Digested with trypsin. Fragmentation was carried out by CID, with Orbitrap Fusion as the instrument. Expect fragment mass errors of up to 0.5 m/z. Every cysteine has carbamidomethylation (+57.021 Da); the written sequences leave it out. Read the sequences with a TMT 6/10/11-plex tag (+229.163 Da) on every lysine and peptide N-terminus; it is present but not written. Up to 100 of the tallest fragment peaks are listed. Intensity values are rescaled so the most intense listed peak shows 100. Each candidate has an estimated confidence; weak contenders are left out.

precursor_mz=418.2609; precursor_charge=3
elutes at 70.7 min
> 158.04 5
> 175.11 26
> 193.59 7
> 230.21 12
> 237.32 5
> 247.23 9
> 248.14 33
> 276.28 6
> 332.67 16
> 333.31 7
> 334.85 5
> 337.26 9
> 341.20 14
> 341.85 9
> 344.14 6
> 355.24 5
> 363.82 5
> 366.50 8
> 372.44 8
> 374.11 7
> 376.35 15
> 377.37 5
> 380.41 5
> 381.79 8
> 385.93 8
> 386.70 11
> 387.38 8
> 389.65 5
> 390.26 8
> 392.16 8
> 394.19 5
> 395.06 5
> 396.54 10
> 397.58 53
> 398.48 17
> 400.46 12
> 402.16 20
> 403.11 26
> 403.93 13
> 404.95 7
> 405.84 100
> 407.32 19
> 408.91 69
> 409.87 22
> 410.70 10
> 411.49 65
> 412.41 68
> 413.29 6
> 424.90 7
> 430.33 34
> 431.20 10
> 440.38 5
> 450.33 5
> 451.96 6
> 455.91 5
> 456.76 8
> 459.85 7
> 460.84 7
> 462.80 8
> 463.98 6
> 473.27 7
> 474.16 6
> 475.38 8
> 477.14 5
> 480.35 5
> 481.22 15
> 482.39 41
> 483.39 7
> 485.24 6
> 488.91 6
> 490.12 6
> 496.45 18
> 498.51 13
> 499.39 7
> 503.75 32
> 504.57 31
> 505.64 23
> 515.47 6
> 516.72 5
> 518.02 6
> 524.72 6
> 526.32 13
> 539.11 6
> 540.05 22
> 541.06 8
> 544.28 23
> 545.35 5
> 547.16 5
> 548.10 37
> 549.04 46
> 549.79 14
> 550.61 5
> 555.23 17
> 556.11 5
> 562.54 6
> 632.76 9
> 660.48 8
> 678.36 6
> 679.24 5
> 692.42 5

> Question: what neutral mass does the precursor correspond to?
Subtract 1.00728 from the m/z and multiply the result by 3: 1251.761 Da.

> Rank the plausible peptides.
{"RIPINPASR": 0.98}

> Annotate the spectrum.
175.11 y1, 430.33 y4, 544.28 y5, 496.45 b7^2+, 540.05 b8^2+, 431.20 y4 isotope, 545.35 y5 isotope

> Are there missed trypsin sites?
Yes: after R1 (1 in all).

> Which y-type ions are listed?
y1, y4 and y5.

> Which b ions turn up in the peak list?
b7 and b8.

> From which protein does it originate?
eIF-2-alpha kinase GCN2 (EIF2AK4, Q9P2K8), residues 620 to 628.